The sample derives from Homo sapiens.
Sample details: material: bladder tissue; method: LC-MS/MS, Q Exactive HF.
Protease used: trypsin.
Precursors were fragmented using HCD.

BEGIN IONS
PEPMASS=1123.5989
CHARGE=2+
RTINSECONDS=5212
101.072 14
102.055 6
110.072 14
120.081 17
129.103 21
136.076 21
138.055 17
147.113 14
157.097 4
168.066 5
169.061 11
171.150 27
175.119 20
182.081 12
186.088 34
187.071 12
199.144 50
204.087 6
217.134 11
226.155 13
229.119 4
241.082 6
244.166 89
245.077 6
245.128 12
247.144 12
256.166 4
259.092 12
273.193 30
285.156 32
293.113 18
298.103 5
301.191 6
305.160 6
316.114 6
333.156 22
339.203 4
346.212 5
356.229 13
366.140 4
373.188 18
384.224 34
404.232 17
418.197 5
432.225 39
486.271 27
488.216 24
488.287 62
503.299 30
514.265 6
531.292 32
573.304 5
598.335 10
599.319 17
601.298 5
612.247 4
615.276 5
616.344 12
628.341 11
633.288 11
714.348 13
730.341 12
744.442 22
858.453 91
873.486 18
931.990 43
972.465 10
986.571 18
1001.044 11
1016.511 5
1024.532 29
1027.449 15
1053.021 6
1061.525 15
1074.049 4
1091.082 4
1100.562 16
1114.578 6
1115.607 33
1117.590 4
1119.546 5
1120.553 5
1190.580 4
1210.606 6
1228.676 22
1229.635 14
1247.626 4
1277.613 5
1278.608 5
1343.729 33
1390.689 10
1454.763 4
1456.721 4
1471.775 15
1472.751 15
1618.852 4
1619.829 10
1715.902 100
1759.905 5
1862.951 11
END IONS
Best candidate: VVGQFPFQDIELEKQPFPK [0.99]
Mods: none
Calculated mass: 2245.1783 Da
Precursor mass error: +2.2 ppm
Intensity explained: 68%
Cleavages seen: 16 of 18
Source protein: Exocyst complex component 6B (EXOC6B, Q9Y2D4)
Species: Homo sapiens
Neutral mass: 2245.183 Da
Residues the ladder does not order: D9-I10, P16-F17
Assigned peaks: 147.113 is y1, 244.166 is y2, 488.287 is y4, 616.344 is y5, 744.442 is y6, 873.486 is y7, 986.571 is y8, 1115.607 is y9, 1343.729 is y11, 1471.775 is y12, 1618.852 is y13, 1715.902 is y14, 858.453 is y14²⁺, 1862.951 is y15, 931.990 is y15²⁺, 1024.532 is y17²⁺, 1074.049 is y18²⁺, 199.144 is b2, 256.166 is b3, 384.224 is b4, 531.292 is b5, 628.341 is b6, 129.103 is y1-H2O, 226.155 is y2-H2O, 599.319 is y5-NH3, 1454.763 is y12-NH3, 514.265 is b5-NH3, 171.150 is a2, 356.229 is a4, 503.299 is a5, 1114.578 is precursor-H2O²⁺, 157.097 is int(VG), 186.088 is int(GQ), 217.134 is int(FP-CO), 229.119 is int(DI), 245.128 is int(FP), 285.156 is int(VGQ), 333.156 is int(GQF), 373.188 is int(QFP), 432.225 is int(VGQF), 488.216 is int(PFQD), 601.298 is int(PFQDI), 730.341 is int(PFQDIE), 101.072 is Q immonium, 102.055 is E immonium, 120.081 is F immonium